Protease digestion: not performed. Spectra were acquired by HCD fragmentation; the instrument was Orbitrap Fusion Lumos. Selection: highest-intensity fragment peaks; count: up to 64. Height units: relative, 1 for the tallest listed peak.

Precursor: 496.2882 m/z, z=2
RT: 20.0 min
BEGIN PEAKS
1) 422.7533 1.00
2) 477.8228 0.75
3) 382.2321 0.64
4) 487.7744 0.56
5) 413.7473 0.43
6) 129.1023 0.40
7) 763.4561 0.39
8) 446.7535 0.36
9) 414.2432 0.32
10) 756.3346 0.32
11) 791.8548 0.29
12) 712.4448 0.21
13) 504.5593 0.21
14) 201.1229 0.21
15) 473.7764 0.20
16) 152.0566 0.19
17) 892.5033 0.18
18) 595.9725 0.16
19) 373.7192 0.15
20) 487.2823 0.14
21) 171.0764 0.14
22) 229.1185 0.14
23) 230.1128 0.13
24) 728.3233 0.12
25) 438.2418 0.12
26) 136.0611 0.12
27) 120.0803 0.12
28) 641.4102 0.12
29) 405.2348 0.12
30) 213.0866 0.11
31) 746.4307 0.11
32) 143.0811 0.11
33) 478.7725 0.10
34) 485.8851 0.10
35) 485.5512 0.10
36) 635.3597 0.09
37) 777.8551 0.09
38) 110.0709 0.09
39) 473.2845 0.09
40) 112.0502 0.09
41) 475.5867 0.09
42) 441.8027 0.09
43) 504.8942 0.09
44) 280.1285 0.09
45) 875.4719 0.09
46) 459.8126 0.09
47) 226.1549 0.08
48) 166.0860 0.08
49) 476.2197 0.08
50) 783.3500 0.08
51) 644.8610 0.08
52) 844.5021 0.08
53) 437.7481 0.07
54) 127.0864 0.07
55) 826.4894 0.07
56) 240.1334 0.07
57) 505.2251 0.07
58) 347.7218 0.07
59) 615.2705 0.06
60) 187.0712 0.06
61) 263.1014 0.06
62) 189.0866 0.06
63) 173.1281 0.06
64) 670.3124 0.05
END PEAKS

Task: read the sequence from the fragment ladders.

Precursor m/z 496.2882, charge 2+, neutral mass 990.562 Da.

Reading the y ions from the C-terminus, with water plus a proton (19.018) as the start:
y1 166.0860: +147.0682 = F
y2 280.1285: +114.0425 = N
y ion 635.3597: +355.2312 = an unread stretch
y ion 763.4561: +128.0964 = K
y ion 892.5033: +129.0472 = E
Beyond the last y ion, up to the whole peptide (MH+): 99.07 = V

Series: b; read from: N-terminus; start: a proton (1.007):
b2 229.1185: +228.1112 = a gap, perhaps D + L/I, or E + V, or M + P
b ion 641.4102: +412.2917 = an unread stretch
b ion 712.4448: +71.0346 = A
b ion 826.4894: +114.0446 = N
From the last b ion to the whole peptide (MH+ - H2O): 147.07 = F

The complement of y 635.3597 lies 284.19 from b 641.4102: a gap, perhaps K + R

From these steps alone: VEK<284.19>ANF.

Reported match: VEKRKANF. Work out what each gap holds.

- RK: calculated 284.196, observed 284.19
Total: 990.561 Da calculated, 990.562 Da from the precursor.

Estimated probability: 99%
Ions assigned: {"166.09": "y1", "280.13": "y2", "240.13": "y4^2+", "635.36": "y5", "763.46": "y6", "382.23": "y6^2+", "892.50": "y7", "446.75": "y7^2+", "229.12": "b2", "641.41": "b5", "712.44": "b6", "826.49": "b7", "413.75": "b7^2+", "263.10": "y2-NH3", "746.43": "y6-NH3", "373.72": "y6-NH3^2+", "875.47": "y7-NH3", "437.75": "y7-H2O^2+", "438.24": "y7-NH3^2+", "347.72": "b6-H2O^2+", "405.23": "b7-NH3^2+", "201.12": "a2", "487.28": "precursor-H2O^2+", "487.77": "precursor-NH3^2+", "414.24": "int(EKR)", "120.08": "immonium F"}